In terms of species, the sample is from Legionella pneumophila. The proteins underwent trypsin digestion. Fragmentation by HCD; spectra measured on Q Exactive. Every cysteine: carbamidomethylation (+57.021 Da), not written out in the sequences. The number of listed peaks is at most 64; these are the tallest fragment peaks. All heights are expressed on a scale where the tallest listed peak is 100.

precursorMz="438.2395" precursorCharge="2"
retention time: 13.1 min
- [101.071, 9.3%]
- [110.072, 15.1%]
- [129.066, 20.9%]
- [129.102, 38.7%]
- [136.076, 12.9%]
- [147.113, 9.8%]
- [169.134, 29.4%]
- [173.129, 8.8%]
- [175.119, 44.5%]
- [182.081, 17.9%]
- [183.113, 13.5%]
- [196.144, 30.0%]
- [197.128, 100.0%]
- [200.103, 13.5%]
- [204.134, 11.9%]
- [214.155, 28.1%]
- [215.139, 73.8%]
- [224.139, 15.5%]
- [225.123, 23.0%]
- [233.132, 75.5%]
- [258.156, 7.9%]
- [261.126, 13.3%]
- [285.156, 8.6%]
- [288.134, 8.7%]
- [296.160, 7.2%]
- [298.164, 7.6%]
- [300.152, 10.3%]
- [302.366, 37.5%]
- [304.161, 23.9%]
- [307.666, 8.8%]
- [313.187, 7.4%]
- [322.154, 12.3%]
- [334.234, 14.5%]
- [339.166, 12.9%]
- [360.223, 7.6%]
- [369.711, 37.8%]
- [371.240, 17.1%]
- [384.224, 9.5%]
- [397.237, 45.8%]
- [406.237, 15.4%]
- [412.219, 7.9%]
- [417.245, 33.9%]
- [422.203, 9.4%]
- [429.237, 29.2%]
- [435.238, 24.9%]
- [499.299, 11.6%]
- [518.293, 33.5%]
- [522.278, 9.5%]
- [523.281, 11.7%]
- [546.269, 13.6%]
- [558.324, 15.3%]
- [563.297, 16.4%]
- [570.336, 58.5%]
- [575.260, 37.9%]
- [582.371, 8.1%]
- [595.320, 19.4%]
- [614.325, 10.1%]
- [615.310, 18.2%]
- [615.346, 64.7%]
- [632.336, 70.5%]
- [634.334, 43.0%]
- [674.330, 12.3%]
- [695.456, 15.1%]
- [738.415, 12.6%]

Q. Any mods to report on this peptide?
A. Yes. Reportable: oxidation on M6.

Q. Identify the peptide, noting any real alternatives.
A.
#1 QLAQIM[Oxidation]R - probable

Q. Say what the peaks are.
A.
ion	m/z
y1	175.119
y2	322.154
y3	435.238
y4	563.297
y5	634.334
b3	313.187
y2-64	258.156
y3-64	371.240
y4-64	499.299
y4-17	546.269
y5-64	570.336
b2-18	224.139
b2-17	225.123
b3-17	296.160
a1	101.071
a2	214.155
p-18^2+	429.237